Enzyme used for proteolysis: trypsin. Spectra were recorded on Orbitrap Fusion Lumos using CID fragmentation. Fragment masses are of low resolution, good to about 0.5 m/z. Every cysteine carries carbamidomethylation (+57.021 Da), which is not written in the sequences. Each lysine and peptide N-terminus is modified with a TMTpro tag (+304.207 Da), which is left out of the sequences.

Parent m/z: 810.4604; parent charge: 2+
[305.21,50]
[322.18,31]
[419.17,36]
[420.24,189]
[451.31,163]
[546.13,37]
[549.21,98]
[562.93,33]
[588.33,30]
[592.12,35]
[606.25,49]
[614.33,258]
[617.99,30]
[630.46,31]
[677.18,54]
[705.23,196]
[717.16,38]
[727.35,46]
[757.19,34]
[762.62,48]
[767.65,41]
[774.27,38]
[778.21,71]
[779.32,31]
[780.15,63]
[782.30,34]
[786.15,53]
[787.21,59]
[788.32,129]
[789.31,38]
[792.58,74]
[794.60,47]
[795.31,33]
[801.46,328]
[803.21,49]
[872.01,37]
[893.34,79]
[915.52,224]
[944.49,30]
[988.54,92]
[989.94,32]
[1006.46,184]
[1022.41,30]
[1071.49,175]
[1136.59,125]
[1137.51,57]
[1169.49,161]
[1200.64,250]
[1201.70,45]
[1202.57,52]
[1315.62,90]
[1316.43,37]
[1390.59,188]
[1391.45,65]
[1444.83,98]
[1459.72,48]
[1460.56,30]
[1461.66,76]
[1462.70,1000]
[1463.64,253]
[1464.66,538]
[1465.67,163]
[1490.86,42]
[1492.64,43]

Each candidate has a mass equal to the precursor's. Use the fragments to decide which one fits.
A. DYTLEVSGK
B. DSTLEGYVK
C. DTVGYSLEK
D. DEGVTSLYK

Selected: D, DEGVTSLYK. Compare the matched b and y ions: 4 for A, 4 for B, 6 for C and 13 for D.

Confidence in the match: confident, 99%
Identified fragments: b1 420.24, y1 451.31, b2 549.21, b3-H2O 588.33, b3 606.25, y2 614.33, b4 705.23, y3 727.35, b5-H2O 788.32, b5-H2O+i 789.31, precursor-H2O(2+) 801.46, b6 893.34, y5 915.52, b7-H2O 988.54, b7 1006.46, y7 1071.49, b8 1169.49, y8 1200.64, y8+i 1201.70